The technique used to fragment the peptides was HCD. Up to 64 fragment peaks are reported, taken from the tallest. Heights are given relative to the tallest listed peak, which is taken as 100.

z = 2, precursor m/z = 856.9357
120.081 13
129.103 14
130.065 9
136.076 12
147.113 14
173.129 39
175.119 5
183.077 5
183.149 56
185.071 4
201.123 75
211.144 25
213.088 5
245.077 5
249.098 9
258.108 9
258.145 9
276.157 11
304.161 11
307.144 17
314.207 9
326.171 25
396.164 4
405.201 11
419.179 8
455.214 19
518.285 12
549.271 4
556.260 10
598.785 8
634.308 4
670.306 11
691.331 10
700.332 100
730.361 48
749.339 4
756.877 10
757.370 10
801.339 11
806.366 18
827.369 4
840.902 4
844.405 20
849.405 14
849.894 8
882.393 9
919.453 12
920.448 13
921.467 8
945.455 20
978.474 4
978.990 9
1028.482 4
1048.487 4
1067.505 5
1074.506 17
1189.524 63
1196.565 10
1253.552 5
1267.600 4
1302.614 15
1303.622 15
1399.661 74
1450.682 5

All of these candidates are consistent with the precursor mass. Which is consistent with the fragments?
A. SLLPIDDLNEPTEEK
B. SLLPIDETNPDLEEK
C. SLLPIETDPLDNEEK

The answer is B, SLLPIDETNPDLEEK. Counting the matched b and y ions gives 11 for A, 15 for B and 11 for C.

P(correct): 99%
Marked peaks:
* 700.332 = y12^2
* 201.123 = b2
* 1399.661 = y12
* 1189.524 = y10
* 183.149 = int. LP-CO
* 730.361 = y6
* 173.129 = a2
* 326.171 = int. PID
* 211.144 = int. LP
* 945.455 = y8
* 844.405 = y7
* 455.214 = int. PIDE
* 1074.506 = y9
* 1303.622 = y11 M+1
* 1302.614 = y11
* 129.103 = y1-H2O
* 147.113 = y1
* 518.285 = y4
* 405.201 = y3
* 670.306 = int. PIDETN
* 276.157 = y2
* 691.331 = y12-H2O^2
* 556.260 = int. PIDET
* 756.877 = y13^2
* 258.145 = y2-H2O
* 314.207 = b3
* 213.088 = int. PD
* 245.077 = int. DE